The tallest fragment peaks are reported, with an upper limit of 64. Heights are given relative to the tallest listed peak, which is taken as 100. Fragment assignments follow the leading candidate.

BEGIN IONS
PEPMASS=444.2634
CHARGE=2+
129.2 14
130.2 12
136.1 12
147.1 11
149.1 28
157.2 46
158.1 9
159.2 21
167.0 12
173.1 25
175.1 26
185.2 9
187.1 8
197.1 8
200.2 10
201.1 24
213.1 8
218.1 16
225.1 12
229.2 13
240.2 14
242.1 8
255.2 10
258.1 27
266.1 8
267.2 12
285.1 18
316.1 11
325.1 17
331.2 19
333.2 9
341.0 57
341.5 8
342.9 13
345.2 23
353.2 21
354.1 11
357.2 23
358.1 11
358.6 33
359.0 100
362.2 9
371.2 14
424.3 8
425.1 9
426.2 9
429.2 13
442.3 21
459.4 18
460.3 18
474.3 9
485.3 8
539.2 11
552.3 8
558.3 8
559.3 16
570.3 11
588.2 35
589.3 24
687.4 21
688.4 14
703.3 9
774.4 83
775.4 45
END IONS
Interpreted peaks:
y1	147.1
a2	173.1
b2	201.1
y2	218.1
y3	331.2
b4	429.2
y4-NH3	442.3
y4	459.4
b5-H2O	539.2
y5-H2O	570.3
y5	588.2
y6	687.4
y7	774.4
y7 isotope	775.4
First choice: ISVEQLAK (prob. 99%)
Chemical formula: C39H70N10O13
Calculated monoisotopic mass: 886.5124 Da
Precursor mass error: -0.2 ppm
Matched intensity: 29%
Bond coverage: 7 of 7
Organism: Trichodesmium erythraeum
Precursor neutral mass: 886.512 Da

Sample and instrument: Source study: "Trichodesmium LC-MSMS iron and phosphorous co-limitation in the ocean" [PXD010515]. This sample is of Trichodesmium erythraeum IMS101 origin. Sample details: strain: IMS101. Proteins were digested with trypsin. Instrument used: Orbitrap Fusion. Fragments were measured at unit resolution, so match them within 0.5 m/z.